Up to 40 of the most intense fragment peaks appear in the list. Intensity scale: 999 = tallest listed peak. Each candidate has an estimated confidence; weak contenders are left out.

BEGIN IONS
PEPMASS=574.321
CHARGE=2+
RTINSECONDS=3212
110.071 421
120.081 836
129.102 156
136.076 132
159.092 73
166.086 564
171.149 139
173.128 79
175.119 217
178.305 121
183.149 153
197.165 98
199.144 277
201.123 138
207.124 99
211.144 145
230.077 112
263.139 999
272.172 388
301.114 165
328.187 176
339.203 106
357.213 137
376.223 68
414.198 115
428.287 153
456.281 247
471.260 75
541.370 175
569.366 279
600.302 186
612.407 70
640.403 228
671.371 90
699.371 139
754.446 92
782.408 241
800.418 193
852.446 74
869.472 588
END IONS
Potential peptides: {"KLDVLANDLF": "99%"}
Bonds covered: 7 of 9 | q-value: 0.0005 | Order not fixed by the main ion series: K1-D3
Annotated peaks:
ion	m/z
F immonium	120.081
b8	869.472
y1	166.086
b5	569.366
b4	456.281
b6	640.403
internal LDV	328.187
a5	541.370
internal AND	301.114
a4	428.287
b3	357.213
internal LAND	414.198
b3-H2O	339.203
b7	754.446
b8-NH3	852.446
a6	612.407

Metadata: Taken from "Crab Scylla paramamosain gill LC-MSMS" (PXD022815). The sample was sourced from Scylla paramamosain. Label-free proteomics of mud crab gills to study responses to low (5 ppt) and high (33 ppt) salinity compared with 25 ppt control, after 6 hours and 10 days of exposure. Three individuals per group were sampled. Digestion enzyme: trypsin. MS/MS on Orbitrap Fusion Lumos, fragmentation by HCD.